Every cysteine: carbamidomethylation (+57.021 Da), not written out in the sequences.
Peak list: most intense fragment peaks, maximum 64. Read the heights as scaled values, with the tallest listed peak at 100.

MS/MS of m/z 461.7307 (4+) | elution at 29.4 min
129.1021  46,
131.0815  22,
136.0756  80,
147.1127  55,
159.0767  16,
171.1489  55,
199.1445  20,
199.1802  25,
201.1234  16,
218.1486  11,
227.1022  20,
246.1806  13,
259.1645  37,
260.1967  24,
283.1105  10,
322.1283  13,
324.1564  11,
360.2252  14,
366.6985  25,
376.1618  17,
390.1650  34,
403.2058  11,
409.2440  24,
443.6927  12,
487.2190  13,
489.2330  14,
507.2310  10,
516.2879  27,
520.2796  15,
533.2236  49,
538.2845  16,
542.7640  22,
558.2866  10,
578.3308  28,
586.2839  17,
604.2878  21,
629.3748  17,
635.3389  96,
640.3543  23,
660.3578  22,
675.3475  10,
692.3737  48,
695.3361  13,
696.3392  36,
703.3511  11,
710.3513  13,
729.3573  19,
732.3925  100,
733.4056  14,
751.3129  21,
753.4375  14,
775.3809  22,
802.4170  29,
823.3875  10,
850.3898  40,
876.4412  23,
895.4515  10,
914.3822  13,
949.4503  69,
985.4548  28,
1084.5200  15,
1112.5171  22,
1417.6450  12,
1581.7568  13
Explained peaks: {"147.1127": "y1 +K", "246.1806": "y2 +V", "409.2440": "y3 +Y", "538.2845": "y4 +E", "635.3389": "y5 +P", "732.3925": "y6 +P", "366.6985": "y6^2+", "895.4515": "y7 +Y", "1417.6450": "y11", "823.3875": "y13^2+ +DI", "199.1445": "b2 +VV", "802.4170": "b7", "949.4503": "b8 +M(+15.99)", "1112.5171": "b9 +Y", "129.1021": "y1-18", "520.2796": "y4-18", "1581.7568": "y13-64", "171.1489": "a2", "1084.5200": "a9", "227.1022": "internal-PE", "324.1564": "internal-PPE", "390.1650": "internal-PEY", "487.2190": "internal-YPPE", "489.2330": "internal-PEYV", "586.2839": "internal-PPEYV", "136.0756": "imm Y"}
Hits: {"VVDIHTHM(+15.99)YPPEYVK": "confident, 99%"}
Elemental formula: C85H126N20O24S | Precursor mass error: -2.0 ppm | Share of listed intensity explained: 52% | Source protein: Amidohydrolase-related domain-containing protein (SMACR_02181, A0A8S8ZTF0) | Precursor neutral mass: 1842.894 Da

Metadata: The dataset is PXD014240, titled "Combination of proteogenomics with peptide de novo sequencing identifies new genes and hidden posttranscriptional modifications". The sample derives from Sordaria macrospora. Experimental condition: strain: R19027 (wild type); genotype: wild type; genome: PRJNA391581; material: mycelium; time: 7 days; medium: BMM liquid medium; method: trypsin digestion, pH 8. Protein cleavage by trypsin.